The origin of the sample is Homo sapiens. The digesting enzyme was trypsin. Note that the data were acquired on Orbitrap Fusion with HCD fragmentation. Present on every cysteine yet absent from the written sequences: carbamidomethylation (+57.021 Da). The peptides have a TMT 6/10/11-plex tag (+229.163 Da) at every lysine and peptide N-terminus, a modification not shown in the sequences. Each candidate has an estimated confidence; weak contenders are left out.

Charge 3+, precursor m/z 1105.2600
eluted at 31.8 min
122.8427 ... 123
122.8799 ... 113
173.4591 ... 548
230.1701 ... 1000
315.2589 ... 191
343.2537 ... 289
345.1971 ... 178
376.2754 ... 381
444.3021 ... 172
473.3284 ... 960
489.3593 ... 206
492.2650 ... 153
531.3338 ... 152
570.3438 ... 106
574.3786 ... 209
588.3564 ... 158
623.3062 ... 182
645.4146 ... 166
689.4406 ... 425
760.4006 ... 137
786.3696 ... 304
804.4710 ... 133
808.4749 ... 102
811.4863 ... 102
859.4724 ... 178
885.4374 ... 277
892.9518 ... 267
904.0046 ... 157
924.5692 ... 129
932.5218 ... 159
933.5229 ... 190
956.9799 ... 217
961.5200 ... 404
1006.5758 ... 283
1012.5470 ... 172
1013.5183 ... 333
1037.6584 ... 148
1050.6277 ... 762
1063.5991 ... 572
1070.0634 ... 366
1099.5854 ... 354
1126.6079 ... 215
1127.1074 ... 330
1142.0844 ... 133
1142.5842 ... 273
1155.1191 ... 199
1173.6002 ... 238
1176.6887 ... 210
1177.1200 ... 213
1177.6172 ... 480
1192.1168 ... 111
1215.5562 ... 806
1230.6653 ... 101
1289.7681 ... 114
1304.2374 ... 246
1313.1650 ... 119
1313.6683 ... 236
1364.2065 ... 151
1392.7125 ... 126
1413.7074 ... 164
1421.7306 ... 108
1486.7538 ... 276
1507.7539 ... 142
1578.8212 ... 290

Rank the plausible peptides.
ITSGPFEPDLYKSEMEVQDAELK
ID confidence: 0.99

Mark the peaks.
cleaved tag = 230.1701, y16++ 13C = 1177.6172, y4 = 689.4406, b7 = 961.5200, y1 = 376.2754, p-NH3+++ = 1099.5854, b1 = 343.2537, b16++ 13C = 1142.5842, b9 = 1173.6002, b19++ 13C = 1313.6683, y16++ = 1177.1200, y2 = 489.3593, a1 = 315.2589, a7 = 933.5229, b2 = 444.3021, y6 = 932.5218, b4 = 588.3564, b12++ = 904.0046, b3 = 531.3338, y11 = 1507.7539, y5 = 804.4710, b16++ = 1142.0844, b19++ = 1313.1650, b4-H2O = 570.3438

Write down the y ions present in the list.
y1, y2, y4, y5, y6, y11 and y16.

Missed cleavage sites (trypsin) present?
It contains 1, located after K12.

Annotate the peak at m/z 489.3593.
m/z 489.3593 is due to y2, that is, the last 2 residues (LK), charge 1+.